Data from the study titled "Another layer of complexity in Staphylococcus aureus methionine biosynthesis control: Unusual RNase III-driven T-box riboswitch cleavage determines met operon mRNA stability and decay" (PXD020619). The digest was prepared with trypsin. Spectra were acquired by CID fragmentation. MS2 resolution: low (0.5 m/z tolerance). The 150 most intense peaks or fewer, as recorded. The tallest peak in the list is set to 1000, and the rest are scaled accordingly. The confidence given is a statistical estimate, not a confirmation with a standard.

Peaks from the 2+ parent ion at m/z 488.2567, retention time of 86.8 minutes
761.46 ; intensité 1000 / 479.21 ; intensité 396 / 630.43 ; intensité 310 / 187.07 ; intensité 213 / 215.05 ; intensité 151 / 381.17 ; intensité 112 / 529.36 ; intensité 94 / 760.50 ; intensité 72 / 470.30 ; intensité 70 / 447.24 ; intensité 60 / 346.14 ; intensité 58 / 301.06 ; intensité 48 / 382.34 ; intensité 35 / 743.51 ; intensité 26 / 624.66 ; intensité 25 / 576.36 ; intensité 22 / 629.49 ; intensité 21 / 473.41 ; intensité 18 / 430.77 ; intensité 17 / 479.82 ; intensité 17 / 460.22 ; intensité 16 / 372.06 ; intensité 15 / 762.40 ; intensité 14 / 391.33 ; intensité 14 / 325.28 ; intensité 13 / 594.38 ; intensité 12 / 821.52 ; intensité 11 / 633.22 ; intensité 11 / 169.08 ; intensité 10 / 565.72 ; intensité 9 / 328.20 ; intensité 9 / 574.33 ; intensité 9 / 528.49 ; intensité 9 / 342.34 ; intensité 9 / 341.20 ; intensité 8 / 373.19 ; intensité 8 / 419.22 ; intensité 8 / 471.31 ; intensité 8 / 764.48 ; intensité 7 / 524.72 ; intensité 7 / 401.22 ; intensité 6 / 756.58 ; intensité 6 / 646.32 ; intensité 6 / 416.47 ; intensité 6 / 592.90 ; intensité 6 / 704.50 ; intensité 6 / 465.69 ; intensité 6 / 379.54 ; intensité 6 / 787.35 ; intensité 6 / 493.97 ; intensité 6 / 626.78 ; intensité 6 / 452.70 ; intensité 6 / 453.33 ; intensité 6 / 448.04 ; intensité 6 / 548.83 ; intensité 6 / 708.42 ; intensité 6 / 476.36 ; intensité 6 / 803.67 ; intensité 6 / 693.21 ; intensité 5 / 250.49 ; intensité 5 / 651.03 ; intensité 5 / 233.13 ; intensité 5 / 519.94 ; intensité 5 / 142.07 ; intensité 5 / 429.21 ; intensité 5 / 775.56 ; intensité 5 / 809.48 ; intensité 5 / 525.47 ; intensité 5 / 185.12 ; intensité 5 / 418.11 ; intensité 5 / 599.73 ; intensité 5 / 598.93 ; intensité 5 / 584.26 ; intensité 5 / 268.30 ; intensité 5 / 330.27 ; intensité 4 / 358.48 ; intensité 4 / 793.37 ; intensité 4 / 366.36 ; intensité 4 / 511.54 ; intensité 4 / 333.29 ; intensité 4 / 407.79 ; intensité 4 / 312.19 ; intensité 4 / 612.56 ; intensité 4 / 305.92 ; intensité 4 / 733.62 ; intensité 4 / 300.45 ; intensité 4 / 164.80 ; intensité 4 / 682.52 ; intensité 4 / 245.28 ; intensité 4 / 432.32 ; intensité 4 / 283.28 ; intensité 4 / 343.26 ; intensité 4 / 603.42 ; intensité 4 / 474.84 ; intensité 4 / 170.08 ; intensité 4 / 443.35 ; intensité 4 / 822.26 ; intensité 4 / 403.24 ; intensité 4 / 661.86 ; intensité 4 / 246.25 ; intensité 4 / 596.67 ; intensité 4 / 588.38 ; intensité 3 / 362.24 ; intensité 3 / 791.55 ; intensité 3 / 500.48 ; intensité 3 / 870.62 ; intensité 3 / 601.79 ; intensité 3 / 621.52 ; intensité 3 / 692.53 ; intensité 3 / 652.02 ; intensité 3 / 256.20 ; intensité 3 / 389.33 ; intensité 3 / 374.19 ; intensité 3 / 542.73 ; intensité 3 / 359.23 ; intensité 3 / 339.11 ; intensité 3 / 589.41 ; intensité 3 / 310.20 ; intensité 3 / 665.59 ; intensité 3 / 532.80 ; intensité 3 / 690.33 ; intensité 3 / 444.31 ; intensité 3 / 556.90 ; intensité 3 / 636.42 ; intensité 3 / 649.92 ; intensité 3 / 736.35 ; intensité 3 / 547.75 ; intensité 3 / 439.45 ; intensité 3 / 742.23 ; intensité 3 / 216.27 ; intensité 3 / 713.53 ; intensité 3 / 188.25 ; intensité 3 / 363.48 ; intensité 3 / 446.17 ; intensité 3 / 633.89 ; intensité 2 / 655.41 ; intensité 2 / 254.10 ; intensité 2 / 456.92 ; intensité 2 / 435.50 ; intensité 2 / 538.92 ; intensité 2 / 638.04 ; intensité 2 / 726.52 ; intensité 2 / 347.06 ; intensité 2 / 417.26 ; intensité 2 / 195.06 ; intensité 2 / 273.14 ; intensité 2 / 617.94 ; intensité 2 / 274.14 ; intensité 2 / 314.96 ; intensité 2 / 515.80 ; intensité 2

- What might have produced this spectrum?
    DVMTFGGLK[+8.0142] - firm, 99%

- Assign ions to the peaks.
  {"529.36": "y5", "630.43": "y6 +T", "761.46": "y7 +M", "381.17": "y7²⁺", "215.05": "b2 +DV", "346.14": "b3 +M", "447.24": "b4 +T", "743.51": "y7-H2O", "576.36": "b5-H2O", "187.07": "a2", "479.21": "precursor-H2O²⁺", "448.04": "b4 M+1", "762.40": "y7 M+1"}